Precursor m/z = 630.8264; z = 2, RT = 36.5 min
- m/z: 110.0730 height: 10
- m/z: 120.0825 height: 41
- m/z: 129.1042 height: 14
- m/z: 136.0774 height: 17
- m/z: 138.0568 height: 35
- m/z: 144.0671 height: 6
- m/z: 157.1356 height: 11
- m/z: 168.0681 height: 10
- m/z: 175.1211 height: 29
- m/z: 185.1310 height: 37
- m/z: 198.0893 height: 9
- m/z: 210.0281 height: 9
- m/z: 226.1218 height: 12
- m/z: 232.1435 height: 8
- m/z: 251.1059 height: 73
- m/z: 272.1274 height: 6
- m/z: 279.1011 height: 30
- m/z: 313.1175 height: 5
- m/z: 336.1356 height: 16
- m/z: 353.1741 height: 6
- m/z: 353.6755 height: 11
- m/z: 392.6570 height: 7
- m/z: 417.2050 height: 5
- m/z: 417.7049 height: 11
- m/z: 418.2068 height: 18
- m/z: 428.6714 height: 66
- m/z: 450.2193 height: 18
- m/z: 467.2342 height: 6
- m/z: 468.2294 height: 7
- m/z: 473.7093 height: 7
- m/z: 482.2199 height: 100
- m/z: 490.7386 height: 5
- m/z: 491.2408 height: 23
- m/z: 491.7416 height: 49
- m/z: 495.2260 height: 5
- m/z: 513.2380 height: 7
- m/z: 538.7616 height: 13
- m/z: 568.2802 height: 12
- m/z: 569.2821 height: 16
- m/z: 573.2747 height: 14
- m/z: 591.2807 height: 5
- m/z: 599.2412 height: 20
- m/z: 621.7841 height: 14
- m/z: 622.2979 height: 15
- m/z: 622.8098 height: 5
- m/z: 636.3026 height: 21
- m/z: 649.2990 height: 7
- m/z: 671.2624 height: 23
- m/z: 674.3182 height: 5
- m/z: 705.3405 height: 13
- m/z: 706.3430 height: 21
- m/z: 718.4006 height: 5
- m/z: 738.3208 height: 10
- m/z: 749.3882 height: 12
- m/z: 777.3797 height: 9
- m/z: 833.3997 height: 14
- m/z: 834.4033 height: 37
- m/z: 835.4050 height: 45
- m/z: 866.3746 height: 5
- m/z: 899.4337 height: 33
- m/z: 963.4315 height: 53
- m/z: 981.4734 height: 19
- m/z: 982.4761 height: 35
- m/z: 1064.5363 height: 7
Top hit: LAIPQM[+15.9949]TEEGR 0.99
PTMs: oxidation on M6 | Mass error: +16.1 ppm | Explained intensity: 29% | Bonds covered: 7 of 10 | Neutral mass: 1259.638 Da | Order taken from the database: L1-A2, T7-E9
Peaks accounted for: y1 = 175.1211, y2 = 232.1435, y5 = 591.2807, y6 = 738.3208, y7 = 866.3746, y8 = 963.4315, y8(2+) = 482.2199, y9(2+) = 538.7616, b2 = 185.1310, y5-18 = 573.2747, y6-64 = 674.3182, y8-64 = 899.4337, y8-64(2+) = 450.2193, y8-17(2+) = 473.7093, a2 = 157.1356
Probably co-isolated: DYFGAHTYER (2+, m/z 629.79): b2 = 279.1011, y3 = 467.2342, y4 = 568.2802, y5 = 705.3405, y7 = 833.3997

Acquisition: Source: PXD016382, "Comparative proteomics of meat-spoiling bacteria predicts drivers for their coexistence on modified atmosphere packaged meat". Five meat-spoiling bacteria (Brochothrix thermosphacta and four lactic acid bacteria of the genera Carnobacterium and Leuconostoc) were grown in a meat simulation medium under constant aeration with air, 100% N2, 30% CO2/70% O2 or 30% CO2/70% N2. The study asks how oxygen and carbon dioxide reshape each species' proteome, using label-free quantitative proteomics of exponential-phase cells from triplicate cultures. Experimental condition: material: bacterial cells; medium: meat simulation medium; time: exponential growth phase. The protease used was trypsin. Fragmentation was carried out by HCD, with Q Exactive HF-X as the instrument.